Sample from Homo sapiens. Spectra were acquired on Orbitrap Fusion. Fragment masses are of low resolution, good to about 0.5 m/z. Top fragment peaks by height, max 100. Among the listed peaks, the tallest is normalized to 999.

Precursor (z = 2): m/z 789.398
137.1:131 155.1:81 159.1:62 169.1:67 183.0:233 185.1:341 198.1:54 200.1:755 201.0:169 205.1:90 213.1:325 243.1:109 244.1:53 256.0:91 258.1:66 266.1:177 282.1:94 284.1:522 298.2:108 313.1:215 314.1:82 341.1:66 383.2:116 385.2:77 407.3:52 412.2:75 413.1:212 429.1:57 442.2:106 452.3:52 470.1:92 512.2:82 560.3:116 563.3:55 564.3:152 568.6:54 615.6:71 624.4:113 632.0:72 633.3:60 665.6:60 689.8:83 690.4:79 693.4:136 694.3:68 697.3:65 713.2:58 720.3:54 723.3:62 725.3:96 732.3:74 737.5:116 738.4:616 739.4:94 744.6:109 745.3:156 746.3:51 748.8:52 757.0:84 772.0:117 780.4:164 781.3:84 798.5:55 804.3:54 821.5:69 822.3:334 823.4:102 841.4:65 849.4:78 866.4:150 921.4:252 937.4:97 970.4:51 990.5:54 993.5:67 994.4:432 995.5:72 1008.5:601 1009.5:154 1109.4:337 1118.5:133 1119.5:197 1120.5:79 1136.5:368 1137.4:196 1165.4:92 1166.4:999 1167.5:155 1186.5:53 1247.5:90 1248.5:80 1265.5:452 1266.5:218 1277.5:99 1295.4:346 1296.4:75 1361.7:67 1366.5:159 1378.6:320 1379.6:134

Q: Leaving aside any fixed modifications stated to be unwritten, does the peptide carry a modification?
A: Yes, as follows: a heavy SILAC label on K11 and a heavy SILAC label on R13.

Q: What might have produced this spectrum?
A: AQLEQSVEENK[+8.0142]ER[+10.0083] 0.99

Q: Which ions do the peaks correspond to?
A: 185.1 [y(1)]; 314.1 [y(2)]; 564.3 [y(4)]; 693.4 [y(5)]; 822.3 [y(6)]; 921.4 [y(7)]; 1008.5 [y(8)]; 1136.5 [y(9)]; 568.6 [y(9)^2+]; 1265.5 [y(10)]; 1378.6 [y(11)]; 689.8 [y(11)^2+]; 200.1 [b(2)]; 313.1 [b(3)]; 442.2 [b(4)]; 804.3 [y(6)-H2O]; 990.5 [y(8)-H2O]; 1118.5 [y(9)-H2O]; 1119.5 [y(9)-NH3]; 1361.7 [y(11)-NH3]; 183.0 [b(2)-NH3]; 738.4 [b(7)-H2O]; 1247.5 [b(11)-NH3 or y(10)-H2O]; 780.4 [precursor-H2O^2+]; 694.3 [y(5) isotope]; 739.4 [b(7)-H2O isotope]; 823.4 [y(6) isotope]; 1009.5 [y(8) isotope]; 1120.5 [y(9)-NH3 isotope]; 1137.4 [y(9) isotope]; 1266.5 [y(10) isotope]; 1379.6 [y(11) isotope]

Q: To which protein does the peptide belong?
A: Neurabin-2 (PPP1R9B, Q96SB3), residues 707 to 719.

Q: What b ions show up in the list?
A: b2, b3 and b4.

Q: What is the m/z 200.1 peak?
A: The ion at m/z 200.1 is b(2), corresponding to the first 2 residues (AQ), charge 1+.

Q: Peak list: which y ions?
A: y1, y2, y4, y5, y6, y7, y8, y9, y10 and y11.